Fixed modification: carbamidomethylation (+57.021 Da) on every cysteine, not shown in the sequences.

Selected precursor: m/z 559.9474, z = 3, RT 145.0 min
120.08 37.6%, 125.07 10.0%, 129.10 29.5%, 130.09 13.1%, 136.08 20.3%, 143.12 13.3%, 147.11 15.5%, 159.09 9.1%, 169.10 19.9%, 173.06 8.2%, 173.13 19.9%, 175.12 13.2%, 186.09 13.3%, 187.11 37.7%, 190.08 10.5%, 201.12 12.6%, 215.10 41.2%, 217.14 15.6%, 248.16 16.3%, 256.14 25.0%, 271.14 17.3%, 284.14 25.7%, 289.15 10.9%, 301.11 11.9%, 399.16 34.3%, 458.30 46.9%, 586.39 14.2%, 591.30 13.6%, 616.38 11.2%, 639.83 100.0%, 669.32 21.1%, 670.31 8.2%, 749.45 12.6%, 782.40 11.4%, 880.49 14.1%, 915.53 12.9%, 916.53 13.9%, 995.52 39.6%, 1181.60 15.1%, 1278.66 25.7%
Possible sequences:
- VDGQPWDMYKPLTK: 99%
PTMs: none
Chemical formula: C77H116N18O22S
Calculated monoisotopic mass: 1676.8232 Da
Precursor error: -1.7 ppm
Backbone bonds with an ion: 10 of 13
Protein: Large ribosomal subunit protein mL39 (MRPL39, Q9NYK5)
Protein's organism: Homo sapiens
Observed mass: 1676.820 Da
Order not shown by the fragments: V1-D2, G3-Q4, P11-L12
Marked peaks:
y1-H2O 129.10
y1-NH3 130.09
imm Y 136.08
y1 147.11
imm W 159.09
internal DG 173.06
internal GQ 186.09
a2 187.11
b2 215.10
y2 248.16
internal PW-CO 256.14
internal PW 284.14
internal DGQ 301.11
internal PWD 399.16
y4 458.30
y5 586.39
y9++ 591.30
y10++ 639.83
y6 749.45
y7 880.49
y8 995.52
y9 1181.60
y10 1278.66

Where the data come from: organism=Homo sapiens. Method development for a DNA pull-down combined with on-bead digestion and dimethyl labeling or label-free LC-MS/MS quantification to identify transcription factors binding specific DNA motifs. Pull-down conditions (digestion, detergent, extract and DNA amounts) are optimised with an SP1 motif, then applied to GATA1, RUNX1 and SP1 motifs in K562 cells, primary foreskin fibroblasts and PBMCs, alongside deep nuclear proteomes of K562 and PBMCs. Sample details: strain: K562; treatment: none (nuclear proteome); extract: nuclear extract, FASP digest; method: label-free, SAX fractionation; fraction: SAX pH 8. The fragmentation method was HCD.